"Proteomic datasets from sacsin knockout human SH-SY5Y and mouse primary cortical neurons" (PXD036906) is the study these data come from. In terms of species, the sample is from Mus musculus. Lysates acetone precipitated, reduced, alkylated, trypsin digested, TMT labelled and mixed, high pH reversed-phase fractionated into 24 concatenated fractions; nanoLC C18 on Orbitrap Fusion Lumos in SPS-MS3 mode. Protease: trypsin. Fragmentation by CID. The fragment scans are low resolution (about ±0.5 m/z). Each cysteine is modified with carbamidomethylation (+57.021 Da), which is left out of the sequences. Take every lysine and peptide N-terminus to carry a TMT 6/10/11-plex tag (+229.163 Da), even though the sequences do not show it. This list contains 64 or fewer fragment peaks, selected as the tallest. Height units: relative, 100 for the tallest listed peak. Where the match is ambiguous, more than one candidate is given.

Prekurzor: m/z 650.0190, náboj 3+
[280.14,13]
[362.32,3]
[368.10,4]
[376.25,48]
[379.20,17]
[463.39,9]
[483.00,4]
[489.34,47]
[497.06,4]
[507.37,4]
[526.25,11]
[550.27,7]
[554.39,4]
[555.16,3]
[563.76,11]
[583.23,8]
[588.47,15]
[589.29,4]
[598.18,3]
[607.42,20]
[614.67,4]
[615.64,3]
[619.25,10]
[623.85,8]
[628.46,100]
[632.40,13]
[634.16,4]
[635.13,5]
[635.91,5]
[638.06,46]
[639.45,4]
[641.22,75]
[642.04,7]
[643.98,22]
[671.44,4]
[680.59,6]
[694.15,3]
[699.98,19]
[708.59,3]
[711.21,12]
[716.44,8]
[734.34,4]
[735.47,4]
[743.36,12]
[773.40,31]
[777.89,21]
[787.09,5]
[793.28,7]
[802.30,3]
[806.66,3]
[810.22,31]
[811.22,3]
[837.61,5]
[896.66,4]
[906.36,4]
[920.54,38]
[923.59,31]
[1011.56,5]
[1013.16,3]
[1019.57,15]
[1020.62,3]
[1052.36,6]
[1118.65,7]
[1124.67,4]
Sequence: YLEASYGLSQGSSK, probability 90%
Mods: only the fixed ones | Theoretical neutral mass: 1947.0355 Da | Precursor error: -0.2 ppm | Explained intensity: 17% | Cleavages seen: 7 of 13 | From protein: SH2 domain-containing protein 3C (Sh2d3c, Q9QZS8) | Taxon: Mus musculus | Neutral mass: 1947.035 Da
Matched peaks: 376.25 (y1 +K) | 463.39 (y2 +S) | 550.27 (y3 +S) | 497.06 (y8++) | 507.37 (b7++) | 563.76 (b8++ +L) | 671.44 (b10++ +SQ) | 699.98 (b11++ +G) | 743.36 (b12++ +S) | 787.09 (b13++ +S) | 777.89 (b13-H2O++)